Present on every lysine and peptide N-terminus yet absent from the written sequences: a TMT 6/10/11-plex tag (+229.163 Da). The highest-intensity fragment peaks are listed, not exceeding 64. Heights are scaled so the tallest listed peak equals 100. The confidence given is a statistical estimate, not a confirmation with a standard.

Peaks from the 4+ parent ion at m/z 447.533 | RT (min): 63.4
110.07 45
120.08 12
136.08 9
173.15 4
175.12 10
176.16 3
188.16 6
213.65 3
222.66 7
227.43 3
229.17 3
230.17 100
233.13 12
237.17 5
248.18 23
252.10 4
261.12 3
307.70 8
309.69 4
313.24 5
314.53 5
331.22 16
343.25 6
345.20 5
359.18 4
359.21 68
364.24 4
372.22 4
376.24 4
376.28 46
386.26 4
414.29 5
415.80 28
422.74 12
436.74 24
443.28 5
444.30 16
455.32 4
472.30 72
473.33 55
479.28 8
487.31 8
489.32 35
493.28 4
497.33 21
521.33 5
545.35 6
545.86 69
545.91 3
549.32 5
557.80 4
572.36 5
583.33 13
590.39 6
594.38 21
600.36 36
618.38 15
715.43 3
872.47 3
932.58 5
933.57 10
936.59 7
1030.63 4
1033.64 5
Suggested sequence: EIQPPYKPK
Assignment confidence: 0.99
Chemical formula: C76[13C]12H142N15[15N]3O20
Theoretical neutral mass: 1786.0961 Da
Cleavages seen: 8 of 8
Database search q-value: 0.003
Precursor neutral mass: 1786.103 Da
Matched peaks: 136.08 -> imm(Y); 230.17 -> tag ion; 233.13 -> internal PY-CO; 237.17 -> y2++; 261.12 -> internal PY; 331.22 -> a1+; 359.21 -> b1+; 364.24 -> y5+++; 376.28 -> y1+; 415.80 -> y3++; 444.30 -> a2+; 455.32 -> y2-H2O+; 472.30 -> b2+; 473.33 -> y2+; 497.33 -> y4++; 521.33 -> internal YK; 545.86 -> y5++; 572.36 -> a3+; 583.33 -> b3-NH3+; 594.38 -> y6++; 600.36 -> b3+; 618.38 -> internal PYK; 715.43 -> internal PPYK

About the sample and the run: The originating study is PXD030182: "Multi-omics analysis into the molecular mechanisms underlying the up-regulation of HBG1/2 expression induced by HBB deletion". The specimen is from Homo sapiens. Sample conditions: strain: HUDEP2; material: cells; mixed conditions: wild type and HBB knockout. Cleaved with trypsin. Fragment spectra were generated by HCD and measured on LTQ Orbitrap.